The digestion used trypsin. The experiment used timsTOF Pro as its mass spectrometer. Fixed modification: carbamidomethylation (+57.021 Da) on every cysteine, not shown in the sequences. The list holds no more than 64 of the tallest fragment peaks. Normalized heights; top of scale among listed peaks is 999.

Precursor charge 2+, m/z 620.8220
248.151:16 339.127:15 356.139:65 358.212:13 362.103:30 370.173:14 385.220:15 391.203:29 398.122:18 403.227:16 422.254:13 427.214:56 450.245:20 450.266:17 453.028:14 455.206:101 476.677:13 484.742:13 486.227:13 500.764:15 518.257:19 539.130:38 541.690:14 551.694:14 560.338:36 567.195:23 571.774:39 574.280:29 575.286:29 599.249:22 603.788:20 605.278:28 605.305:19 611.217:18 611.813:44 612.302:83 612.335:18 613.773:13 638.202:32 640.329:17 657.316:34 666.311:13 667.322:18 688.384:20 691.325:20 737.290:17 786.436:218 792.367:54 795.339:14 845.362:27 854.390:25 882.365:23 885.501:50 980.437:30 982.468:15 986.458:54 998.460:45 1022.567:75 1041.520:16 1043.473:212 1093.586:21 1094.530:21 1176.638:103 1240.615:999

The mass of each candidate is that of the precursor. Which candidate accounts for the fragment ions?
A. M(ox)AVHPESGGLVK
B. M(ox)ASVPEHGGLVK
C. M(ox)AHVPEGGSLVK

The answer is M(ox)AHVPEGGSLVK, option C.

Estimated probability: 99%
Marked peaks: 356.139 = b3+, 427.214 = a4+, 455.206 = b4+, 560.338 = y6+, 611.813 = parent-H2O++, 612.302 = parent-NH3++, 786.436 = y8+, 795.339 = b8+, 882.365 = b9+, 885.501 = y9+, 1022.567 = y10+, 1093.586 = y11+, 1094.530 = b11+